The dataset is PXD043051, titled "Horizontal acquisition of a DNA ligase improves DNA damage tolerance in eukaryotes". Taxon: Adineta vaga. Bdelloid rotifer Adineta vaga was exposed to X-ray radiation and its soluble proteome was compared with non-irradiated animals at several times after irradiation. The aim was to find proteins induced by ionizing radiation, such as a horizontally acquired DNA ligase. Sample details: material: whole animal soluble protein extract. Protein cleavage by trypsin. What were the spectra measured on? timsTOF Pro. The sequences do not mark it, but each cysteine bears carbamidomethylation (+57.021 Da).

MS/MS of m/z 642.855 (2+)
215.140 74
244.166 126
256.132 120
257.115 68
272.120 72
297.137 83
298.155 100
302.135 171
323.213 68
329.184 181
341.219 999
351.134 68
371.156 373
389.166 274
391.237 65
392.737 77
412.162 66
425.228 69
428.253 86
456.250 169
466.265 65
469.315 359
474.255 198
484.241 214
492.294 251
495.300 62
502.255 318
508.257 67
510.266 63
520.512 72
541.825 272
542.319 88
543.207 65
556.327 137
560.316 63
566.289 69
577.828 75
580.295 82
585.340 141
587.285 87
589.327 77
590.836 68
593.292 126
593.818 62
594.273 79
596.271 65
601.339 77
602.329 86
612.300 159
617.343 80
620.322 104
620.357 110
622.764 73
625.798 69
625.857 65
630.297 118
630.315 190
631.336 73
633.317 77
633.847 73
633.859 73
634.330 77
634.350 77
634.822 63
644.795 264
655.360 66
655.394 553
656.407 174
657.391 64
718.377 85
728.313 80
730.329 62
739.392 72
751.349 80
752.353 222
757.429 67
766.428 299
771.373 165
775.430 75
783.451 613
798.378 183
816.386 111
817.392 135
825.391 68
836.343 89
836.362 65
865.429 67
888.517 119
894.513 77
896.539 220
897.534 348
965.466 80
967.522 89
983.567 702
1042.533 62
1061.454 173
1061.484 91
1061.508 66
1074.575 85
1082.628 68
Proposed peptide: DSVSLQWKPPK (99%)
Matched intensity: 53% | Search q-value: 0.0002 | Measured neutral mass: 1283.695 Da
Peaks accounted for: 244.166 is y2; 341.219 is y3; 469.315 is y4; 655.394 is y5; 783.451 is y6; 896.539 is y7; 983.567 is y8; 492.294 is y8++; 1082.628 is y9; 541.825 is y9++; 585.340 is y10++; 302.135 is b3; 389.166 is b4; 502.255 is b5; 630.315 is b6; 816.386 is b7; 766.428 is y6-NH3; 371.156 is b4-H2O; 484.241 is b5-H2O; 612.300 is b6-H2O; 798.378 is b7-H2O; 474.255 is a5; 633.847 is p-H2O++; 634.330 is p-NH3++; 329.184 is int SLQ; 428.253 is int VSLQ; 556.327 is int LQWK; 634.350 is p-H2O++ isotope